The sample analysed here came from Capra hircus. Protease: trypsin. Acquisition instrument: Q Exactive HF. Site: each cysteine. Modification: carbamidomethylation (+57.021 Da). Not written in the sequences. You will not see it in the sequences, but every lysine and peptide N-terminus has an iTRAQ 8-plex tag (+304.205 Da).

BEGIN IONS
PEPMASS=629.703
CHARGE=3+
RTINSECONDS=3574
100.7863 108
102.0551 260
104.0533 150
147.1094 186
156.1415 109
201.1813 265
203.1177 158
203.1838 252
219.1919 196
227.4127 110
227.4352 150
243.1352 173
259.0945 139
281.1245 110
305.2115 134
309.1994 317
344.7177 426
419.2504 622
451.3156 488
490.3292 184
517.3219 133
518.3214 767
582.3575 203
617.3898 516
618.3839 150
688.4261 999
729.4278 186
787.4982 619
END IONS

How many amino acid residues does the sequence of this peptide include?
Length: 11 residues.

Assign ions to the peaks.
y(1): 451.32
y(2): 582.36
y(3): 729.43
b(1): 419.25
b(2): 518.32
b(3): 617.39
b(4): 688.43
b(5): 787.50
a(2): 490.33
internal LE: 243.14
Imm-E: 102.06
Imm-M: 104.05
whole tag: 305.21

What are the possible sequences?
NVVAVLEEFMK - 0.99

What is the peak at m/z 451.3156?
m/z 451.3156 = y(1); the last residue (K), charge 1+.

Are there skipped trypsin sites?
None present.

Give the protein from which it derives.
Chromosome 17 open reading frame 75 (C17orf75, A0A452G145), residues 379 to 389; the same sequence is also encoded elsewhere (other genes: 1).

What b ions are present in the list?
b1, b2, b3, b4 and b5.